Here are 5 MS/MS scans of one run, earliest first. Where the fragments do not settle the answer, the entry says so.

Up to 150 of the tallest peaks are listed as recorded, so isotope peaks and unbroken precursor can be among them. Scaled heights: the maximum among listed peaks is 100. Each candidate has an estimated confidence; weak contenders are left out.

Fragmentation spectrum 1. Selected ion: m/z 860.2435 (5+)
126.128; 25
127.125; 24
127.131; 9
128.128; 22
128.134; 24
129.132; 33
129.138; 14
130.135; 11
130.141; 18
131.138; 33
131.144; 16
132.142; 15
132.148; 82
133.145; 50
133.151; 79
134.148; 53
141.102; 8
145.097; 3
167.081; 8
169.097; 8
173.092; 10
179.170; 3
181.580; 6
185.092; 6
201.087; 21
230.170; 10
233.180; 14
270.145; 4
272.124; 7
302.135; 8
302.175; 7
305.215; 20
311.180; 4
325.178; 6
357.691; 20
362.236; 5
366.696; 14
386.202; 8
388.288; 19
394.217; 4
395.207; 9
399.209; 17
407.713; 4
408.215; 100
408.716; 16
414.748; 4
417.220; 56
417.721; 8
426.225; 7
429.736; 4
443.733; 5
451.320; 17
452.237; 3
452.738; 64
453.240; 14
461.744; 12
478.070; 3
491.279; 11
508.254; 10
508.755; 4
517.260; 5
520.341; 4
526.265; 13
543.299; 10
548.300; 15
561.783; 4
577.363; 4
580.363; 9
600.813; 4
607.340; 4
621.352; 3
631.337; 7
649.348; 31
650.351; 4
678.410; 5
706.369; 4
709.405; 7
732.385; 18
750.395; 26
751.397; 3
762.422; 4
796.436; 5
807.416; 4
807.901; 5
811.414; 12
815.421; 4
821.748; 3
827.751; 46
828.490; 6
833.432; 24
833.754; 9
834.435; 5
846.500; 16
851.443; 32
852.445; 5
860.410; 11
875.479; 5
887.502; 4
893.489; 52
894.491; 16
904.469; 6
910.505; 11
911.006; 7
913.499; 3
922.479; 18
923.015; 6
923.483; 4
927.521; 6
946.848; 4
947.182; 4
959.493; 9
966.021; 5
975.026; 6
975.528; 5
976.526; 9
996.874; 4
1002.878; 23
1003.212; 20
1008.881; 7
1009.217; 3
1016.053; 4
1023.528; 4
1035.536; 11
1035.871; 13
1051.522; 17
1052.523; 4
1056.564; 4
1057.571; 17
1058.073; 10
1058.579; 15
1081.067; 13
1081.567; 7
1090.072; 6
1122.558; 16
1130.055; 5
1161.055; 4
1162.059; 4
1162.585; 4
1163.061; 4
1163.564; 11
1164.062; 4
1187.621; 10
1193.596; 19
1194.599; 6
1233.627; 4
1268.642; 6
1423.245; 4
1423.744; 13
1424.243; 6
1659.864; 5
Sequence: [TMTpro]-GEGTTTAEAAPATGSK[TMTpro]PDEPGK[TMTpro]AGET[Phospho]PSEEK[TMTpro] (near certain, 99%)
Elemental formula: C155[13C]28H299N38[15N]8O68P
Calculated mass: 4296.1793 Da
Intensity explained: 55%
Bonds covered: 17 of 30
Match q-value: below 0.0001
Protein's organism: Homo sapiens
Identified fragments: y1 = 451.320 | y2 = 580.363 | y3 = 709.405 | y4 = 796.436 | y5 = 893.489 | y12++ = 959.493 | y15++ = 1130.055 | y21+++ = 1035.536 | b1 = 362.236 | b2 = 491.279 | b3 = 548.300 | b4 = 649.348 | b5 = 750.395 | b6 = 851.443 | b7 = 922.479 | b8 = 1051.522 | b9 = 1122.558 | b10 = 1193.596 | y5-H2O = 875.479 | y6-H3PO4 = 976.526 | y8-H3PO4 = 1162.585 | y9-H3PO4 = 1233.627 | y12-H3PO4++ = 910.505 | y13-H3PO4++ = 975.026 | y15-H3PO4++ = 1081.067 | b4-H2O = 631.337 | b5-H2O = 732.385 | b6-H2O = 833.432 | b7-H2O = 904.469 | a4 = 621.352 | a8 = 1023.528 | int(PAT) = 270.145 | int(AEA) = 272.124 | int(TAE) = 302.135 | int(GSK[TMTpro]) = 577.363 | int(TGSK[TMTpro]) = 678.410 | int(PATGSK[TMTpro]) = 846.500 | whole tag = 305.215 | reporter = 126.128 | reporter = 127.125 | reporter = 127.131 | reporter = 128.128 | reporter = 128.134 | reporter = 129.132 | reporter = 129.138 | reporter = 130.135 | reporter = 130.141 | reporter = 131.138 | reporter = 131.144 | reporter = 132.142 | reporter = 132.148 | reporter = 133.145 | reporter = 133.151 | reporter = 134.148 | b4 iso1 = 650.351 | b5 iso1 = 751.397 | b6-H2O iso1 = 834.435 | b6 iso1 = 852.445 | y5 iso1 = 894.491 | y12-H3PO4++ iso1 = 911.006 | b7 iso1 = 923.483 | y13-H3PO4++ iso1 = 975.528 | y21+++ iso1 = 1035.871 | b8 iso1 = 1052.523 | y15-H3PO4++ iso1 = 1081.567 | b10 iso1 = 1194.599

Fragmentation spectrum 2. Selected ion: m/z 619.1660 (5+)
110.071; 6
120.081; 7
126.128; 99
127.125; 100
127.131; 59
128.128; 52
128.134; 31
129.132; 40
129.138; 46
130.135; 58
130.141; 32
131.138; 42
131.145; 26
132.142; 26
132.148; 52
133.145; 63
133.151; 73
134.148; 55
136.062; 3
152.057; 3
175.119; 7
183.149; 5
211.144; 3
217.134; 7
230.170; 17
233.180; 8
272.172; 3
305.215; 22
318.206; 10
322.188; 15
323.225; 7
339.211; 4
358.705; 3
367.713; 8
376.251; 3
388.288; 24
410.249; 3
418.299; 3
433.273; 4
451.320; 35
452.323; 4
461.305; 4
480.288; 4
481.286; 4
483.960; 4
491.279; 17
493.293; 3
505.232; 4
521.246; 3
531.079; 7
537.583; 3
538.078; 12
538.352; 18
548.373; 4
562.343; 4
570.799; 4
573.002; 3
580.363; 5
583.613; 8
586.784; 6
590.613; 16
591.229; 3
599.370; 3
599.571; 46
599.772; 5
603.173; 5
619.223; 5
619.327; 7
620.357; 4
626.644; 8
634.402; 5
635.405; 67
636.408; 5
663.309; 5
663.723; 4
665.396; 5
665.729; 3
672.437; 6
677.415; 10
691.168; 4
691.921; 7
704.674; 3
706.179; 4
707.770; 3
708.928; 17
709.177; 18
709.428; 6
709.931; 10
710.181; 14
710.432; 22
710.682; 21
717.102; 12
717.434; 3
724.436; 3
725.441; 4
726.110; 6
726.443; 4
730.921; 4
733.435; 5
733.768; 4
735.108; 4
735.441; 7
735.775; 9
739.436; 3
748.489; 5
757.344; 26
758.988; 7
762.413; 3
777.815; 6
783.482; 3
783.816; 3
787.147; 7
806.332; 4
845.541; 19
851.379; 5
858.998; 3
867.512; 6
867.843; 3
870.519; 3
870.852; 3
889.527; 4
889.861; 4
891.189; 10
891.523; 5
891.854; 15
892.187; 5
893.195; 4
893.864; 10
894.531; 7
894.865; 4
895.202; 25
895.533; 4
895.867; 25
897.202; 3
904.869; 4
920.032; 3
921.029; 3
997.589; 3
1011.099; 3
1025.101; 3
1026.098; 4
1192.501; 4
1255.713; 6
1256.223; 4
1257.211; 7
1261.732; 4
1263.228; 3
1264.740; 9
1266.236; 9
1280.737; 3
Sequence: [TMTpro]-ADS[Phospho]RESLK[TMTpro]PAAK[TMTpro]PLPSK[TMTpro] (likely, 75%); else [TMTpro]-ADSRES[Phospho]LK[TMTpro]PAAK[TMTpro]PLPSK[TMTpro] (long shot, 25%)
Protein's organism: Homo sapiens
Identified fragments for the first candidate: y1 = 451.320 | y2 = 538.352 | y3 = 635.405 | y3++ = 318.206 | y4 = 748.489 | y5 = 845.541 | y9++ = 758.988 | b1 = 376.251 | b2 = 491.279 | b4-H3PO4++ = 358.705 | b8-H3PO4++ = 739.436 | b11-H3PO4++ = 858.998 | precursor-H3PO4^5 = 599.571 | int(K[TMTpro]PAA) = 672.437 | whole tag = 305.215 | reporter = 126.128 | reporter = 127.125 | reporter = 127.131 | reporter = 128.128 | reporter = 128.134 | reporter = 129.132 | reporter = 129.138 | reporter = 130.135 | reporter = 130.141 | reporter = 131.138 | reporter = 131.145 | reporter = 132.142 | reporter = 132.148 | reporter = 133.145 | reporter = 133.151 | reporter = 134.148 | y1 iso1 = 452.323 | precursor-H3PO4^5 iso1 = 599.772 | y3 iso1 = 636.408

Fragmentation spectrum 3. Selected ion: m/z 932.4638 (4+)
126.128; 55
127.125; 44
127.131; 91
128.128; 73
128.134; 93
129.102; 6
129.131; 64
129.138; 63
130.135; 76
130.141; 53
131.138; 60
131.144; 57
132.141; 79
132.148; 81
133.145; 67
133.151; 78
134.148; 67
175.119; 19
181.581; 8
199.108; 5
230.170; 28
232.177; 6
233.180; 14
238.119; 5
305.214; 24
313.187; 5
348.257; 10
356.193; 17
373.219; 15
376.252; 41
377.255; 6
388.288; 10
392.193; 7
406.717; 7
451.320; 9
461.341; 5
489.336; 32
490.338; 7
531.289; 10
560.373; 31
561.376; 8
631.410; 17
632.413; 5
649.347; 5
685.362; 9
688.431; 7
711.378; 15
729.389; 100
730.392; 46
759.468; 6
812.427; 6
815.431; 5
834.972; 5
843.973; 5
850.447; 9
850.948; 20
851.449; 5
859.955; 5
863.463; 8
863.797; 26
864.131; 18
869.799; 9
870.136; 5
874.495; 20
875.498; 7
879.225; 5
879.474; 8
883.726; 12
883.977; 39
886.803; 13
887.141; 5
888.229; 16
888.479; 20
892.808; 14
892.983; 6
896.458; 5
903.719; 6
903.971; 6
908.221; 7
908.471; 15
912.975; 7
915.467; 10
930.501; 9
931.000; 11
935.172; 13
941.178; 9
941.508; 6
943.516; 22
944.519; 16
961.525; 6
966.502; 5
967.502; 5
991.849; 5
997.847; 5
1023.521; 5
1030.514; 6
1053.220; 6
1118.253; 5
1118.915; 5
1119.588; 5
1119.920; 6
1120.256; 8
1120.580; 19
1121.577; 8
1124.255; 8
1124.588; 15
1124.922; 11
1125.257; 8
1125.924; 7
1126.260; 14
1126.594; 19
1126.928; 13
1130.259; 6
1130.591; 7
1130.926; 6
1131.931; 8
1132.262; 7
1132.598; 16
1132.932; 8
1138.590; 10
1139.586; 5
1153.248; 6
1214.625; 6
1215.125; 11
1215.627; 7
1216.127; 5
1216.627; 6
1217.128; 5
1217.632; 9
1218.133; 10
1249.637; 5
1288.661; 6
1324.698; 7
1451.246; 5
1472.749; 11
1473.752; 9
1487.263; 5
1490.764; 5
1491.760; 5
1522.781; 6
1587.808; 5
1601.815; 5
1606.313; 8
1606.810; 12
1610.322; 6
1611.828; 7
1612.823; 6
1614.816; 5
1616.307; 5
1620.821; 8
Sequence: [TMTpro]-ALAAGADS[Phospho]PK[TMTpro]TEEARPSPAPGPGT[Phospho]PTGTPTR (toss-up, 45%); else [TMTpro]-ALAAGADSPK[TMTpro]T[Phospho]EEARPSPAPGPGT[Phospho]PTGTPTR (toss-up, 40%); else [TMTpro]-ALAAGADSPK[TMTpro]TEEARPS[Phospho]PAPGPGT[Phospho]PTGTPTR (long shot, 5%)
Protein's organism: Homo sapiens
Identified fragments for the first candidate: y1 = 175.119 | y3 = 373.219 | y5 = 531.289 | y7 = 729.389 | b1 = 376.252 | b2 = 489.336 | b3 = 560.373 | b4 = 631.410 | b5 = 688.431 | b6 = 759.468 | b7 = 874.495 | y3-NH3 = 356.193 | y7-H2O = 711.378 | y8-H3PO4 = 812.427 | y8-H3PO4++ = 406.717 | y10-H3PO4 = 966.502 | y11-H3PO4 = 1023.521 | y12-H3PO4 = 1120.580 | y14-H3PO4 = 1288.661 | y16-H3PO4 = 1472.749 | y18-H3PO4++ = 850.447 | b8-H3PO4 = 943.516 | a1 = 348.257 | a2 = 461.341 | int(PT) = 199.108 | int(LAAG) = 313.187 | whole tag = 305.214 | reporter = 126.128 | reporter = 127.125 | reporter = 127.131 | reporter = 128.128 | reporter = 128.134 | reporter = 129.131 | reporter = 129.138 | reporter = 130.135 | reporter = 130.141 | reporter = 131.138 | reporter = 131.144 | reporter = 132.141 | reporter = 132.148 | reporter = 133.145 | reporter = 133.151 | reporter = 134.148 | b1 iso1 = 377.255 | b2 iso1 = 490.338 | b3 iso1 = 561.376 | b4 iso1 = 632.413 | y7 iso1 = 730.392 | b7 iso1 = 875.498 | b8-H3PO4 iso1 = 944.519 | y10-H3PO4 iso1 = 967.502 | y12-H3PO4 iso1 = 1121.577 | y16-H3PO4 iso1 = 1473.752

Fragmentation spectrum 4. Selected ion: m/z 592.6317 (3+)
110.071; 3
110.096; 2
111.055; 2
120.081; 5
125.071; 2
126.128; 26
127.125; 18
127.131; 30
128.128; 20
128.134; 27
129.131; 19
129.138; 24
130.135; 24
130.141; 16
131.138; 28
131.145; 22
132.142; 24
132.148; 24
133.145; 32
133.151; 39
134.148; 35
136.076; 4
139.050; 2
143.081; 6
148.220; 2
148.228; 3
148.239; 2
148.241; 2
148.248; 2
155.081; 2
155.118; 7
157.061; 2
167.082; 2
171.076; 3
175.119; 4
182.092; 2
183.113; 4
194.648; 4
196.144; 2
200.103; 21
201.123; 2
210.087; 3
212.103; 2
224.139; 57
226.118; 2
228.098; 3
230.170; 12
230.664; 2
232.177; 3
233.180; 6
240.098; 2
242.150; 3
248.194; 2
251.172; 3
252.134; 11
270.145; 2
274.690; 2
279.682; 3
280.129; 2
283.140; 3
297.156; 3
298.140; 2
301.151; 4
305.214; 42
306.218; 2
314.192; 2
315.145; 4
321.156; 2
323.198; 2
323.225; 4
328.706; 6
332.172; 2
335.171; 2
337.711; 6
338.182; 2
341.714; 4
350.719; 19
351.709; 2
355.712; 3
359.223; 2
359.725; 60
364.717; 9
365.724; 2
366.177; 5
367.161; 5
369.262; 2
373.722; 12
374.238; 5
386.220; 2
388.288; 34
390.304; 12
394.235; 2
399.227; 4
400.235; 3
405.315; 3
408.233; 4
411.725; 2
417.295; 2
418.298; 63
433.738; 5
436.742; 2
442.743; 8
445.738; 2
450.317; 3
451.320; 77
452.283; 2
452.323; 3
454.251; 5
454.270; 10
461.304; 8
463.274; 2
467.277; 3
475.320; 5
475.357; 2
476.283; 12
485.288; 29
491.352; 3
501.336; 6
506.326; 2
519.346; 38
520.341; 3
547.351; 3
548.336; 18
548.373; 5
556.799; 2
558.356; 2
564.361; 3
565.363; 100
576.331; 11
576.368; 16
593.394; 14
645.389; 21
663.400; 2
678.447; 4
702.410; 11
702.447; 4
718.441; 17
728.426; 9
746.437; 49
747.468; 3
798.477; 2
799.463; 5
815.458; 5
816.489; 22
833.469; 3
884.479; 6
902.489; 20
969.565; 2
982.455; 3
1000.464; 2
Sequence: [TMTpro]-LTGS[Phospho]TSS[Phospho]LNK[TMTpro] (likely, 75%); else [TMTpro]-LTGST[Phospho]SS[Phospho]LNK[TMTpro] (long shot, 20%)
Protein's organism: Homo sapiens
Identified fragments for the first candidate: y1 = 451.320 | y2 = 565.363 | y3 = 678.447 | b1 = 418.298 | b2 = 519.346 | b3 = 576.368 | y2-H2O = 547.351 | y2-NH3 = 548.336 | y4-H3PO4 = 747.468 | y4-H3PO4++ = 374.238 | b2-H2O = 501.336 | b3-H2O = 558.356 | b4-H3PO4 = 645.389 | b5-H3PO4 = 746.437 | b6-H3PO4 = 833.469 | b7-H3PO4 = 1000.464 | a1 = 390.304 | a2 = 491.352 | a3 = 548.373 | whole tag = 305.214 | reporter = 126.128 | reporter = 127.125 | reporter = 127.131 | reporter = 128.128 | reporter = 128.134 | reporter = 129.131 | reporter = 129.138 | reporter = 130.135 | reporter = 130.141 | reporter = 131.138 | reporter = 131.145 | reporter = 132.142 | reporter = 132.148 | reporter = 133.145 | reporter = 133.151 | reporter = 134.148 | whole tag iso1 = 306.218 | y1 iso1 = 452.323

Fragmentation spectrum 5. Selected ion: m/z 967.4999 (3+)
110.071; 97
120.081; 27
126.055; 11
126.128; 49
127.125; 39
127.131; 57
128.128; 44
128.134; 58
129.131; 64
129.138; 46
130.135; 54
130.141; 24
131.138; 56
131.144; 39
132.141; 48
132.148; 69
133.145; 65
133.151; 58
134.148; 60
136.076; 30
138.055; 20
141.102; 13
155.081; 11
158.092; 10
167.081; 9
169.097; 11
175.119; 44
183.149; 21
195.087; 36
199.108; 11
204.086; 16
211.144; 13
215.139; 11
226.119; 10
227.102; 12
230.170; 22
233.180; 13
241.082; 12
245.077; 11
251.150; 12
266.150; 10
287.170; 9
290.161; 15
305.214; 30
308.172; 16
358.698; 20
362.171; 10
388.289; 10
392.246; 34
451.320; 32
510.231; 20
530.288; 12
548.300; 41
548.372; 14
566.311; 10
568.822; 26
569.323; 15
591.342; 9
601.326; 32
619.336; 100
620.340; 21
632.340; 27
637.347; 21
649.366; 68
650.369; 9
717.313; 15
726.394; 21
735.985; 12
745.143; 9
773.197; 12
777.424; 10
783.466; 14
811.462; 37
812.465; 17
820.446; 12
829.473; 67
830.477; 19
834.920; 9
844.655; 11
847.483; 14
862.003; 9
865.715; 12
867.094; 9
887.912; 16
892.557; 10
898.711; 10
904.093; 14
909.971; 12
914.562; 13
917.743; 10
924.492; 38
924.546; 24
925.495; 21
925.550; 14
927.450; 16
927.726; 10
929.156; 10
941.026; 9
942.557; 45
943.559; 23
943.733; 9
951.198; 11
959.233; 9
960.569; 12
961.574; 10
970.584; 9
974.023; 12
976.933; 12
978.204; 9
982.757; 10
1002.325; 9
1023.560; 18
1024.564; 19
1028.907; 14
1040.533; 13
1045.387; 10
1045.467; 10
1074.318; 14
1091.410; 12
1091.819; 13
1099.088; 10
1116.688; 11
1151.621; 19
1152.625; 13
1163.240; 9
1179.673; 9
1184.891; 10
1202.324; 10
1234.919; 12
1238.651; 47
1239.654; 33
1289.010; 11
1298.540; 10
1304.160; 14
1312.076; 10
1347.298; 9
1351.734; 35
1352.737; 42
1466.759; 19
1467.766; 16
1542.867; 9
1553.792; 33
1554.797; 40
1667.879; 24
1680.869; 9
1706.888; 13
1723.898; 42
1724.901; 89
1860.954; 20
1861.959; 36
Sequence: [TMTpro]-SSS[Phospho]APLIHGLSDLSQVFQPYTLR (toss-up, 55%); else [TMTpro]-SS[Phospho]SAPLIHGLSDLSQVFQPYTLR (toss-up, 40%)
Protein's organism: Homo sapiens
Identified fragments for the first candidate: y1 = 175.119 | y5 = 649.366 | y6 = 777.424 | y7 = 924.492 | y8 = 1023.560 | y9 = 1151.621 | y10 = 1238.651 | y11 = 1351.734 | y12 = 1466.759 | y13 = 1553.792 | y15 = 1723.898 | y16 = 1860.954 | b1 = 392.246 | b4 = 717.313 | b6 = 927.450 | b7 = 1040.533 | y1-NH3 = 158.092 | y5-NH3 = 632.340 | b3-H3PO4 = 548.300 | b4-H3PO4 = 619.336 | b6-H3PO4 = 829.473 | b7-H3PO4 = 942.557 | b9-H3PO4++ = 568.822 | b12-H3PO4++ = 726.394 | int(AP-CO) = 141.102 | int(AP) = 169.097 | int(PL-CO) = 183.149 | int(HG) = 195.087 | int(PL) = 211.144 | int(TL) = 215.139 | int(QP) = 226.119 | int(IH) = 251.150 | int(IHG) = 308.172 | int(PYT) = 362.171 | H immonium = 110.071 | F immonium = 120.081 | Y immonium = 136.076 | whole tag = 305.214 | reporter = 126.128 | reporter = 127.125 | reporter = 127.131 | reporter = 128.128 | reporter = 128.134 | reporter = 129.131 | reporter = 129.138 | reporter = 130.135 | reporter = 130.141 | reporter = 131.138 | reporter = 131.144 | reporter = 132.141 | reporter = 132.148 | reporter = 133.145 | reporter = 133.151 | reporter = 134.148 | b9-H3PO4++ iso1 = 569.323 | b4-H3PO4 iso1 = 620.340 | y5 iso1 = 650.369 | b6-H3PO4 iso1 = 830.477 | y7 iso1 = 925.495 | b7-H3PO4 iso1 = 943.559 | y8 iso1 = 1024.564 | y9 iso1 = 1152.625 | y10 iso1 = 1239.654 | y11 iso1 = 1352.737 | y12 iso1 = 1467.766 | y13 iso1 = 1554.797 | y16 iso1 = 1861.959

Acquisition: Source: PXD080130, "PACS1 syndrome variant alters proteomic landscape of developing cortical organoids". This sample is of Homo sapiens origin. Sample conditions: material: cortical organoids. The proteins were cleaved with trypsin. Spectra were recorded on Orbitrap Fusion Lumos using HCD fragmentation.